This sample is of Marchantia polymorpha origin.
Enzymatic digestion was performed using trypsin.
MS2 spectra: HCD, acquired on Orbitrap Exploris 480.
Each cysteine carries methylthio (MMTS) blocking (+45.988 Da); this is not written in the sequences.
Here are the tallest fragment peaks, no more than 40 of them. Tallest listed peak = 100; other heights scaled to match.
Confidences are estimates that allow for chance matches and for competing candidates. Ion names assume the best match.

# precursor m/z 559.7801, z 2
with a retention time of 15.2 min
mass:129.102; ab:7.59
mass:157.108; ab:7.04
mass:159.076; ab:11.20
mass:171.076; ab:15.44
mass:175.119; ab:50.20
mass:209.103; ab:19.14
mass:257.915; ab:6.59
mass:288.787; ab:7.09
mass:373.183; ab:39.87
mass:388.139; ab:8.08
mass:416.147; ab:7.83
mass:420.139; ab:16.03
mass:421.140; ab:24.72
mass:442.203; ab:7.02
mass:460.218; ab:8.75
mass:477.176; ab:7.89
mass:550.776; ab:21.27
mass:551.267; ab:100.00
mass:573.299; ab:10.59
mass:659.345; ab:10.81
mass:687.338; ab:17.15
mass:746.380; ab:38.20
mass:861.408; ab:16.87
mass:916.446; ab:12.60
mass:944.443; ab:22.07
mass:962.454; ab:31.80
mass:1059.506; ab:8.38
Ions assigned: y1 at 175.119 | y5 at 659.345 | y6 at 746.380 | y7 at 861.408 | y8 at 962.454 | b3 at 373.183 | b4 at 460.218 | b5 at 573.299 | b6 at 687.338 | b8 at 944.443 | y1-H2O at 157.108 | b4-H2O at 442.203 | a8 at 916.446 | parent-H2O++ at 550.776 | parent-NH3++ at 551.267
Best candidate: RTDSLNQER
Posterior probability: 99%
Other possibilities: none
Calculated monoisotopic mass: 1117.5476 Da; Precursor error: -1.7 ppm; Matched intensity: 74%; Bonds covered: 7 of 8; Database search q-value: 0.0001